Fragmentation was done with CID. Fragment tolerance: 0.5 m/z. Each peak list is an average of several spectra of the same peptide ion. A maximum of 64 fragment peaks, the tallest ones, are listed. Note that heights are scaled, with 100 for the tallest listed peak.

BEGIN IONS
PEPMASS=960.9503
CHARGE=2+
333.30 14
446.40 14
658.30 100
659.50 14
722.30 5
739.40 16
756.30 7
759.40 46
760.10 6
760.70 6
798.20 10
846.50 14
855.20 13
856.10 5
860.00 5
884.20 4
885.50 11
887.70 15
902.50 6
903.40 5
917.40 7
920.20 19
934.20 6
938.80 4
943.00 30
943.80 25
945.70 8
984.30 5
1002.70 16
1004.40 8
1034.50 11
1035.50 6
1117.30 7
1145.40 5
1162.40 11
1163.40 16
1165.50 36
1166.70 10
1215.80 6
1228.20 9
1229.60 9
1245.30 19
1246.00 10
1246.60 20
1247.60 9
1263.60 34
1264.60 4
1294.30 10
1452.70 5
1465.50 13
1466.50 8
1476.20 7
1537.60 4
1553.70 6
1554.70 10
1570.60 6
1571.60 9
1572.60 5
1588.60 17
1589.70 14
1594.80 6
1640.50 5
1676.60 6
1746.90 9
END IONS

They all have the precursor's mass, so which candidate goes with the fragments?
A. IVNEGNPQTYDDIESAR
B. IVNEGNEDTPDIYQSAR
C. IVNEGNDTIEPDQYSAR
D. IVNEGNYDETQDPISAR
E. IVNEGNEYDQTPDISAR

The answer is E. Matches among the b and y ions: 8 for A, 10 for B, 9 for C, 13 for D and 18 for E.

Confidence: almost certain
Ion assignments:
mz,ion
658.30,y6+
759.40,y7+
1165.50,y10+
1263.60,b11+
1246.60,b11-NH3+
1588.60,b14+
1002.70,y9+
739.40,b7-NH3+
887.70,y8+
446.40,y4+
333.30,y3+
1589.70,b14+ 13C
855.20,y15++
1465.50,y13+
1034.50,b9+
1162.40,b10+
1166.70,y10+ 13C
798.20,y14++
1571.60,b14-NH3+
1247.60,b11-NH3+ 13C
1746.90,b16+
1466.50,y13+ 13C
756.30,b7+
1035.50,b9+ 13C
1570.60,b14-H2O+
902.50,b8-NH3+
1594.80,y14+
1145.40,b10-NH3+
1572.60,b14-NH3+ 13C
903.40,b8-NH3+ 13C
1264.60,b11+ 13C